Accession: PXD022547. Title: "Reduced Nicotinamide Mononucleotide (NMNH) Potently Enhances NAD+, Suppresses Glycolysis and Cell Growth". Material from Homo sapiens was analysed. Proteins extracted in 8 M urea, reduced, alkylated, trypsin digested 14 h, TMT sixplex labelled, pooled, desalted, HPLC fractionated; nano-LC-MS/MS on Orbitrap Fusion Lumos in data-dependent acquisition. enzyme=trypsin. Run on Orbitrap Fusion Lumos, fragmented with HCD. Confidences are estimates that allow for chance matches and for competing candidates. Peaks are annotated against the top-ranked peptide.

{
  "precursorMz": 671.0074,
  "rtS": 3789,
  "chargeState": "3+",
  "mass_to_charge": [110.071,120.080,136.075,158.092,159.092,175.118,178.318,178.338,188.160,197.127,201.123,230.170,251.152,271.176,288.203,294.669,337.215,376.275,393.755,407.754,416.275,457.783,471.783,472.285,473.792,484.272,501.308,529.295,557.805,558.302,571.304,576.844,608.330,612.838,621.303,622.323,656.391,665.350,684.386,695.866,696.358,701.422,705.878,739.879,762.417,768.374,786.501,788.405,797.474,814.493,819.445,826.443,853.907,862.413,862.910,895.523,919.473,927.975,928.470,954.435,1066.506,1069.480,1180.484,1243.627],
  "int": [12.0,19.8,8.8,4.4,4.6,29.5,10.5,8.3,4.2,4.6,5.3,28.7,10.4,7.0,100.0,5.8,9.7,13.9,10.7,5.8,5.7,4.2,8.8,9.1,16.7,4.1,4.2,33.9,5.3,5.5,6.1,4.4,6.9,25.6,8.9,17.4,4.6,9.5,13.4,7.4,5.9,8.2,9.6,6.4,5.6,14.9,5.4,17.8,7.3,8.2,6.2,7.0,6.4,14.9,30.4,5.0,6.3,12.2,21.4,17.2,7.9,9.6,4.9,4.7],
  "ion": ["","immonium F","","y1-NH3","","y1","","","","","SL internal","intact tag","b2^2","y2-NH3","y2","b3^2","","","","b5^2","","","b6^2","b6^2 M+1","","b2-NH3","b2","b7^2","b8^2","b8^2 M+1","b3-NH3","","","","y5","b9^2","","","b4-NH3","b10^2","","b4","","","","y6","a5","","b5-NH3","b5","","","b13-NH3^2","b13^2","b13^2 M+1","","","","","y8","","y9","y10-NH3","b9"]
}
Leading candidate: [+229.1629]-RDSLLQDGEFSMDLR
ID confidence: almost certain, 99%
Mods: a TMT 6/10/11-plex tag on the N-terminus | Formula: C82[13C]4H140N23[15N]O29S | Calculated monoisotopic mass: 2010.0043 Da | Intensity explained: 63% | Backbone bonds with an ion: 11 of 14 | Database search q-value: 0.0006 | From protein: Profilin-1 (PFN1, P07737) | Protein positions: 75-89 | Taxon: Homo sapiens | Neutral mass: 2010.000 Da | Order not fixed by the main ion series: R1-D2, S11-D13